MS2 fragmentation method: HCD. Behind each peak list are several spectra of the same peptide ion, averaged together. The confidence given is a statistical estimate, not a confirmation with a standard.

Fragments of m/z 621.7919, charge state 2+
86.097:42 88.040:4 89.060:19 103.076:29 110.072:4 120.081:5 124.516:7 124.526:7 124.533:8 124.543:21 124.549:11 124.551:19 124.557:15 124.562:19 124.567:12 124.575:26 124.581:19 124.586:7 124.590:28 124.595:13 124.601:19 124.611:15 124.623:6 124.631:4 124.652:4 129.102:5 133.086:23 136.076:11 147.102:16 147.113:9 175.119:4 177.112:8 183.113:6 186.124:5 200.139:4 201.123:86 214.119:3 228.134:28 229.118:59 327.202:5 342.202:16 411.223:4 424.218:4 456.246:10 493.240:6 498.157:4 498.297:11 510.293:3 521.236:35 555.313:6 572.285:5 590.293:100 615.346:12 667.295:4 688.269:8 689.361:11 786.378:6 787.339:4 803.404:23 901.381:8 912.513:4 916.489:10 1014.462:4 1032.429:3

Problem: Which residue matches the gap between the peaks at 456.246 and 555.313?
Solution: Peak-to-peak difference 99.067; matches valine (V), residue mass 99.068.

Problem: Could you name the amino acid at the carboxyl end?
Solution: It is lysine (K).

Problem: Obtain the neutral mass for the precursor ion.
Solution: Taking the proton mass 1.00728 off the m/z and then multiplying by 2 gives 1241.569 Da.

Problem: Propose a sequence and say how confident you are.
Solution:
1) DLLNVPS[Phospho]NYK, probability 99%

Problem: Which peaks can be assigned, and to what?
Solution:
86.10 → L/I immonium
88.04 → a1
129.10 → y1-H2O
136.08 → Y immonium
147.11 → y1
186.12 → internal NV-CO
200.14 → internal LN-CO
201.12 → a2
214.12 → internal NV
228.13 → internal LN
229.12 → b2
327.20 → internal LNV
342.20 → b3
424.22 → y3
456.25 → b4
493.24 → y4-H3PO4
555.31 → b5
590.29 → y5-H3PO4
688.27 → y5
689.36 → y6-H3PO4
787.34 → y6
803.40 → y7-H3PO4
901.38 → y7
916.49 → y8-H3PO4
1014.46 → y8